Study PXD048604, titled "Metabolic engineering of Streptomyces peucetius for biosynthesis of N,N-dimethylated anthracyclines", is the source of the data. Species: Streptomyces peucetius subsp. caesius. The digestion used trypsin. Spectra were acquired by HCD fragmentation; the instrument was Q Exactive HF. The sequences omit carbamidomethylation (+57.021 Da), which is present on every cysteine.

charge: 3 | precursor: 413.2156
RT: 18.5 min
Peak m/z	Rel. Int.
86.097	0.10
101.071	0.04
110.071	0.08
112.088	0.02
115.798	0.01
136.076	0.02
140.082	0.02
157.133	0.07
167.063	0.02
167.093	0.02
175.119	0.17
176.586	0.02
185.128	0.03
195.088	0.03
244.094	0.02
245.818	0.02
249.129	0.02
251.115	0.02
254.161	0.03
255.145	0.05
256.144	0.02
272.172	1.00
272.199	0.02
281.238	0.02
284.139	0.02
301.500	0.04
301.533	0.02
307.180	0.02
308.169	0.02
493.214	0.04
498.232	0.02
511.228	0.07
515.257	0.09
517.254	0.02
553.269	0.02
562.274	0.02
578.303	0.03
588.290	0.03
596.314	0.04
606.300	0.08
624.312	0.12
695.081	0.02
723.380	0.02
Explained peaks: 175.119: y1 | 272.172: y2 | 515.257: y4 | 308.169: b3 | 553.269: b6 | 624.312: b7 | 723.380: b8 | 254.161: y2-H2O | 255.145: y2-NH3 | 498.232: y4-NH3 | 249.129: y4-H2O 2+ | 596.314: y5-H2O | 606.300: b7-H2O | 167.093: int. GH-CO | 195.088: int. GH | 244.094: int. QD | 86.097: imm(L/I) | 101.071: imm(Q) | 110.071: imm(H) | 112.088: imm(R-NH3)
Best candidate: IGHGTSAVQDPR (99%)
Precursor mass error: +3.1 ppm; Matched intensity: 78%; Bond coverage: 6 of 11; Neutral mass: 1236.625 Da; Residues the ladder does not order: I1-H3, G4-S6, Q9-D10